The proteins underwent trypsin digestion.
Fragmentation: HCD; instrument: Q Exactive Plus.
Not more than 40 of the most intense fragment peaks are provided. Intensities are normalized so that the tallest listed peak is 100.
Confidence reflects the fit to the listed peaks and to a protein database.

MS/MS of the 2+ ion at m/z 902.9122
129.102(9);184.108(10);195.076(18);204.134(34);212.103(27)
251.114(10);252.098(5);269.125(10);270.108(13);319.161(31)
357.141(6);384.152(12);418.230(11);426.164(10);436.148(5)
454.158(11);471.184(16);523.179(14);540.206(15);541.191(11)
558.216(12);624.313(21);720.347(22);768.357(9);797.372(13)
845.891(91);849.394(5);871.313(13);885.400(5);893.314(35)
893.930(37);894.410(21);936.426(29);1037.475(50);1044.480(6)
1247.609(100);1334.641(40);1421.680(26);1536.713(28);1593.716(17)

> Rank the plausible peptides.
NPGN[Deamidated]SSPITSESNTVDGK
Estimated probability: 0.98
Alternative assignments: -

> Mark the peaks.
129.102 -> y1-H2O; 184.108 -> a2; 195.076 -> b2-NH3; 204.134 -> y2; 212.103 -> b2; 251.114 -> b3-H2O; 252.098 -> b3-NH3; 269.125 -> b3; 270.108 -> internal PGN[Deamidated]; 319.161 -> y3; 357.141 -> internal PGN[Deamidated]S; 384.152 -> b4; 418.230 -> y4; 454.158 -> b5-NH3; 471.184 -> b5; 540.206 -> b6-H2O; 541.191 -> b6-NH3; 558.216 -> b6; 624.313 -> y12++; 720.347 -> y7; 768.357 -> b8; 797.372 -> y16++; 845.891 -> y17++; 849.394 -> y8; 894.410 -> prec-NH3++; 936.426 -> y9; 1037.475 -> y10; 1247.609 -> y12; 1334.641 -> y13; 1421.680 -> y14; 1536.713 -> y15; 1593.716 -> y16

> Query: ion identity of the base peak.
The ion y12 accounts for m/z 1247.609: the last 12 residues (PITSESNTVDGK), charge 1+.